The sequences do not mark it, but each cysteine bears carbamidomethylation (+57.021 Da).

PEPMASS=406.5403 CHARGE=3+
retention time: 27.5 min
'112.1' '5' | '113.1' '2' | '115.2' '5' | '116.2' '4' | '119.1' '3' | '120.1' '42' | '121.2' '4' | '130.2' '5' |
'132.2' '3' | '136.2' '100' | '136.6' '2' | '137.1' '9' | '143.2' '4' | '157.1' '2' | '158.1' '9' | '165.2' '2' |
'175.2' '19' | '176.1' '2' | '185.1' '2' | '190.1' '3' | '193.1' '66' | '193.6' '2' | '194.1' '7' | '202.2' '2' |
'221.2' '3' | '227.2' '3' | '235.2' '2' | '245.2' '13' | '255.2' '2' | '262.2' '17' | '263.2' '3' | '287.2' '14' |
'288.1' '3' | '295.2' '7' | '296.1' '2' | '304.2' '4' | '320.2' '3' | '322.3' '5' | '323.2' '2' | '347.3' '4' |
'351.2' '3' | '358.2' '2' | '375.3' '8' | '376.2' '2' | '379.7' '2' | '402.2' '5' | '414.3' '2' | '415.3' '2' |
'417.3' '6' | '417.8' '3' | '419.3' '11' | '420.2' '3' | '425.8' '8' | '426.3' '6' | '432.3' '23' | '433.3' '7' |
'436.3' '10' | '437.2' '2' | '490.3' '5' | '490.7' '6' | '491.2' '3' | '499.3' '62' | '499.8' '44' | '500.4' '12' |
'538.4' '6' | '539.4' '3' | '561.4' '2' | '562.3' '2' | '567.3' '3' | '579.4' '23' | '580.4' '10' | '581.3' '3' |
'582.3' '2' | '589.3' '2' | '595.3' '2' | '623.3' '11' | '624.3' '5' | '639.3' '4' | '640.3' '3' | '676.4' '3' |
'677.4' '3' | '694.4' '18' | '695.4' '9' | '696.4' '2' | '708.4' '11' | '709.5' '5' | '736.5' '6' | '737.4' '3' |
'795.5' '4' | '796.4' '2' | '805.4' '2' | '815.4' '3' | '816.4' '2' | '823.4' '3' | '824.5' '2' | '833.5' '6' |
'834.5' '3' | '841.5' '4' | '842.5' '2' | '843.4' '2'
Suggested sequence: GYFRDFGLSR - 0.99
Modifications: none | Molecular formula: C56H80N16O15 | Theoretical neutral mass: 1216.5989 Da | Mass error: +0.1 ppm | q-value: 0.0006 | From protein: Small ribosomal subunit protein uS14c (rps14, Q9GGE2) | Position in protein: 71-80 | Species: Chlamydomonas reinhardtii | Observed mass: 1216.599 Da
Ions assigned:
175.2 y1
262.2 y2
375.3 y3
432.3 y4
579.4 y5
694.4 y6
499.3 y8++
221.2 b2
639.3 b5
843.4 b7
158.1 y1-NH3
245.2 y2-NH3
193.1 a2
120.1 F immonium
136.2 Y immonium
376.2 y3 isotope
433.3 y4 isotope
580.4 y5 isotope
695.4 y6 isotope

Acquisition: Sample origin: Chlamydomonas reinhardtii. Affinity purification-mass spectrometry of Venus-3xFLAG-tagged chloroplast proteins in Chlamydomonas reinhardtii was used to map chloroplast protein-protein interactions. Each tagged bait line was purified twice from independently grown cultures, and co-purifying proteins were identified by LC-MS/MS. Conditions of this sample: material: cells; genotype: expressing Venus-3xFLAG-tagged chloroplast protein; treatment: anti-FLAG affinity purification; medium: TP medium, air bubbling, 150 umol photons m-2 s-1 light; extract: FLAG pull-down eluate, in-gel tryptic digest. Protein digestion was performed with trypsin. Instrument = Orbitrap Fusion Lumos. The fragment scans are low resolution (about ±0.5 m/z).